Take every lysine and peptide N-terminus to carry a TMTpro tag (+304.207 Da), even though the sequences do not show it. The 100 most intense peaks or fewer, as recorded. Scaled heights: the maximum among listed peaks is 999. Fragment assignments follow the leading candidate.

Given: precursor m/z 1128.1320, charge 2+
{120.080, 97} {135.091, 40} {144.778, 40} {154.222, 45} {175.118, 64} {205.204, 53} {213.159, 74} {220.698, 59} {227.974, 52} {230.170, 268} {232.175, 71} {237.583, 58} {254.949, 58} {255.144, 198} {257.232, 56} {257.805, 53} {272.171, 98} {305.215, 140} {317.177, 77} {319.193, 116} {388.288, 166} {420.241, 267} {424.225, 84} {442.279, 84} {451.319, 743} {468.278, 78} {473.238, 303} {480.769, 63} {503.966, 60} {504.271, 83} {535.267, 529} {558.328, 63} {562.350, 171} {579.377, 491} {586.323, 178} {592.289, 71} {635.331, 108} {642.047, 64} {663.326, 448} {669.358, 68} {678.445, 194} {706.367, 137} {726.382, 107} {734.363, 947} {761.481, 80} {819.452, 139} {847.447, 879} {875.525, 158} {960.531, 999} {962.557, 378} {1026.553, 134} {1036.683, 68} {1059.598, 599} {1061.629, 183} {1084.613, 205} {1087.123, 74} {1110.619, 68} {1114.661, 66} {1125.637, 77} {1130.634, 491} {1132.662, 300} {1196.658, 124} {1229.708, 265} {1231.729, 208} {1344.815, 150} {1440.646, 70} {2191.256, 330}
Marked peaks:
451.319,y(1) +K
579.377,y(2) +Q
678.445,y(3) +V
1026.553,y(6) +SNM(+15.99)
1196.658,y(8) +AV
420.241,b(1) +D
535.267,b(2) +D
592.289,b(3) +G
663.326,b(4) +A
734.363,b(5) +A
847.447,b(6) +I
960.531,b(7) +L
1059.598,b(8) +V
1130.634,b(9) +A
1229.708,b(10) +V
562.350,y(2)-NH3
761.481,y(4)-CH4SO
875.525,y(5)-CH4SO
962.557,y(6)-CH4SO
1061.629,y(7)-CH4SO
1132.662,y(8)-CH4SO
1231.729,y(9)-CH4SO
1344.815,y(10)-CH4SO
635.331,a(4)
706.367,a(5)
819.452,a(6)
213.159,int(LV)
305.215,intact tag
Rank 1: DDGAAILVAVSNM(+15.99)VQK (0.99)
Molecular formula: C85[13C]14H169N21[15N]4O31S | Mass error: +0.3 ppm | Bond coverage: 13 of 15 | Protein: NADH-ubiquinone oxidoreductase 75 kDa subunit, mitochondrial (Ndufs1, Q91VD9) | Protein positions: 484-499 | Residues whose order the peaks leave open: S11-M13

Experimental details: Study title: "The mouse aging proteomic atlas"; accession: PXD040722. The sample material stems from Mus musculus. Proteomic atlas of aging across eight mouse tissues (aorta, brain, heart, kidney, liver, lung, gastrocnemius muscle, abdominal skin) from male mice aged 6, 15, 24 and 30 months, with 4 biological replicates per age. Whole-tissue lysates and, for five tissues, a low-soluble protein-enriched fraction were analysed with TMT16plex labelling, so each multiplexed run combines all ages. Conditions of this sample: strain: C57BL/6J; genotype: wild type; mixed in run: ages 6, 15, 24 and 30 months. Digestion enzyme: trypsin. The data come from Orbitrap Fusion Lumos.